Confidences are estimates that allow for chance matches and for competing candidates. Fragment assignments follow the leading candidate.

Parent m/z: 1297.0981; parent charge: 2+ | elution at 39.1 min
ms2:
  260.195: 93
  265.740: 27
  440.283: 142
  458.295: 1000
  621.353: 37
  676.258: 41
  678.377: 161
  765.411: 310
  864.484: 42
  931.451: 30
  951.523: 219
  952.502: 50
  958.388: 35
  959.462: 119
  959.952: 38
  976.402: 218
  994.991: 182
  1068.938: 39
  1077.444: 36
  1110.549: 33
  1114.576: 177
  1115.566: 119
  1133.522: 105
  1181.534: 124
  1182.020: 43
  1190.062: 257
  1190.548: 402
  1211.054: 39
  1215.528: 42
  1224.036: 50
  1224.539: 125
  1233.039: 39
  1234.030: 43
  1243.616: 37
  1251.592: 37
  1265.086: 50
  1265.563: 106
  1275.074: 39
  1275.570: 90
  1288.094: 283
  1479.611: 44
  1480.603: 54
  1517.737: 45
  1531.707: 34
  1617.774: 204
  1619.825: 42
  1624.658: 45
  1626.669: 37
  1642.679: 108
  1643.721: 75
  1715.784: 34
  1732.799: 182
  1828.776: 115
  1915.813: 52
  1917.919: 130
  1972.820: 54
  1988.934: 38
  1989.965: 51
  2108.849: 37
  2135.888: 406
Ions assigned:
260.195	y2 +LK
458.295	y4 +PT
621.353	y5 +Y
678.377	y6 +G
765.411	y7 +S
864.484	y8 +V
951.523	y9 +S
1114.576	y10 +Y
1617.774	y14
1732.799	y15 +D
1917.919	y17 +GK
959.462	y17++
1988.934	y18 +A
994.991	y18++
1190.062	y21++ +C[Carbamidomethyl]TE
676.258	b6
976.402	b9 +GKD
1077.444	b10 +T
1479.611	b13 +C[Carbamidomethyl]NK
1642.679	b14 +Y
1828.776	b16 +SV
1915.813	b17 +S
1972.820	b18 +G
2135.888	b19 +Y
1224.036	b22++ +PTL
440.283	y4-H2O
1715.784	y15-NH3
1181.534	y21-NH3++
958.388	b9-H2O
1624.658	b14-H2O
1215.528	b22-NH3++
1288.094	precursor-H2O++
1224.539	b22++ isotope
1480.603	b13 isotope
Possible identities: {"VDC[Carbamidomethyl]TEAGKDTC[Carbamidomethyl]NKYSVSGYPTLK": 0.99}
Calculated mass: 2592.1836 Da | Precursor error: -0.8 ppm | Share of listed intensity explained: 75% | Bond coverage: 15 of 22 | Source protein: Protein disulfide-isomerase (A0A7M7G183) | Residues: 82-104 | Observed mass: 2592.182 Da

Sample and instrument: Material from Nasonia vitripennis was analysed. Enzyme: trypsin. Mass spectrometer: Q Exactive HF.